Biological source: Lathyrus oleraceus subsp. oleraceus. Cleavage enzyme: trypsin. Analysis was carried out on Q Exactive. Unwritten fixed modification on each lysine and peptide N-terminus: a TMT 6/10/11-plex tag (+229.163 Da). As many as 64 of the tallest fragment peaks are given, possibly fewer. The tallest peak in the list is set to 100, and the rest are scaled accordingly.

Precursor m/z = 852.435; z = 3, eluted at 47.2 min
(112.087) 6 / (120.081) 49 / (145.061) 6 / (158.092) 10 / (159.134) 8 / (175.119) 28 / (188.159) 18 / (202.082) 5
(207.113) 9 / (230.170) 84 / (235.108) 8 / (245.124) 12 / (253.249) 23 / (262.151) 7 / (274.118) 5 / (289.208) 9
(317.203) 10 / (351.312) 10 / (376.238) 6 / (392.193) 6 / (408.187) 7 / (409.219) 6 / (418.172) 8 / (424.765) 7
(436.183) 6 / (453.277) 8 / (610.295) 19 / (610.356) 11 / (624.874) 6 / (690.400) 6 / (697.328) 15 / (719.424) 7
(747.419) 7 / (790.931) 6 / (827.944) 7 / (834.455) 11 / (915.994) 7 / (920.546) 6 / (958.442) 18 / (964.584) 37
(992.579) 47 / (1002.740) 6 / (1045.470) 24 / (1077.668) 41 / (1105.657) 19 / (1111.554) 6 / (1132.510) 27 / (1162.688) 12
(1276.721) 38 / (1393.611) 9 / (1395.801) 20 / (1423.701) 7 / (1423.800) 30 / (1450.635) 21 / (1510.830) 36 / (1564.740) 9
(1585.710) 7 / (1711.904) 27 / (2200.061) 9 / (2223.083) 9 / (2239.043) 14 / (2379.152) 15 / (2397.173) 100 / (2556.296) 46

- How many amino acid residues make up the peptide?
  23 amino acid residues.

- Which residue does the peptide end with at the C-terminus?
  Arginine, written R.

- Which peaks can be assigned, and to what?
  175.119 -> y1 | 262.151 -> y2 | 409.219 -> y3 | 610.295 -> y6 | 697.328 -> y7 | 958.442 -> y10 | 1045.470 -> y11 | 1132.510 -> y12 | 1393.611 -> y15 | 1450.635 -> y16 | 317.203 -> b1 | 424.765 -> b4++ | 453.277 -> b5++ | 992.579 -> b6 | 1105.657 -> b7 | 1162.688 -> b8 | 610.356 -> b9++ | 1276.721 -> b10 | 1423.800 -> b11 | 1510.830 -> b12 | 827.944 -> b14++ | 1711.904 -> b15 | 158.092 -> y1-NH3 | 245.124 -> y2-NH3 | 392.193 -> y3-NH3 | 289.208 -> a1 | 376.238 -> a2 | 964.584 -> a6 | 1077.668 -> a7 | 1395.801 -> a11 | 145.061 -> int. GS | 202.082 -> int. SGG | 207.113 -> int. FS-CO | 235.108 -> int. FS | 112.087 -> immonium R-NH3 | 120.081 -> immonium F | 230.170 -> tag ion

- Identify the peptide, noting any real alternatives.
  SSSKGSLGGGFSSGGFSGGSFSR
Estimated probability: 99%
Next best: none close

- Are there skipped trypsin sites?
  1 skipped, after K4.

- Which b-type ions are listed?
  b1, b4, b5, b6, b7, b8, b9, b10, b11, b12, b14 and b15.

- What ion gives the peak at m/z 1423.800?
  Assignment for m/z 1423.800: b11, i.e. the first 11 residues (SSSKGSLGGGF), charge 1+.

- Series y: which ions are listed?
  y1, y2, y3, y6, y7, y10, y11, y12, y15 and y16.